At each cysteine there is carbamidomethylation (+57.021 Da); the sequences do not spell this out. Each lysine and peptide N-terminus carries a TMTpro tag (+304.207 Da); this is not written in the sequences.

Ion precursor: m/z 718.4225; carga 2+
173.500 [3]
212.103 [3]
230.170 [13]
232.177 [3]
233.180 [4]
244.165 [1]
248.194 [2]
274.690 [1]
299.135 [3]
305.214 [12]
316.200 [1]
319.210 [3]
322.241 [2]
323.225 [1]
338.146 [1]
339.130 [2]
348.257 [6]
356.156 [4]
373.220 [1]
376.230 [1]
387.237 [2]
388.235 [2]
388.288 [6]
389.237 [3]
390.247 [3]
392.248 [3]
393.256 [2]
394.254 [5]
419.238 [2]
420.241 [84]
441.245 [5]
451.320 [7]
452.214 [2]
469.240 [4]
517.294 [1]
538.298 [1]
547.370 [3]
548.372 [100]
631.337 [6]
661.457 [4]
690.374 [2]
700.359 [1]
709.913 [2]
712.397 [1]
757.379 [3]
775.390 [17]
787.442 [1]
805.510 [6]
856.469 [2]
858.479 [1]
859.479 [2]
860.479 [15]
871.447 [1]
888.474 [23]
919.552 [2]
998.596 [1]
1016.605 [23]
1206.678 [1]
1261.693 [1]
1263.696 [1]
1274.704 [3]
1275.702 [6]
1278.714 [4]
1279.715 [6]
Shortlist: {"DPNSGLPK": 0.99}
Monoisotopic mass: 1434.8328 Da
Protein: Drebrin-like protein (Dbnl, Q9JHL4)
Protein's organism: Rattus norvegicus
Observed mass: 1434.830 Da
Order not fixed by the main ion series: S4-G5
Assigned peaks: y2 = 548.372, b1 = 420.241, y7 = 1016.605, b6 = 888.474, b5 = 775.390, a6 = 860.479, cleaved tag = 305.214, y1 = 451.320, y5 = 805.510, b3 = 631.337, y5-H2O++ = 394.254, y3 = 661.457, internal-PNSG = 356.156, internal-PNSGL = 469.240, internal-PN = 212.103, b5-H2O = 757.379, a1 = 392.248, internal-PNS = 299.135, p-NH3++ = 709.913, y6 = 919.552, b2 = 517.294, b4-H2O = 700.359, y7-H2O = 998.596, b6-NH3 = 871.447

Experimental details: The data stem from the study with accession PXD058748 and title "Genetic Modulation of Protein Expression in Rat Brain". Sample from Rattus norvegicus. The digest was prepared with trypsin. Spectra from Orbitrap Fusion, fragmentation method HCD.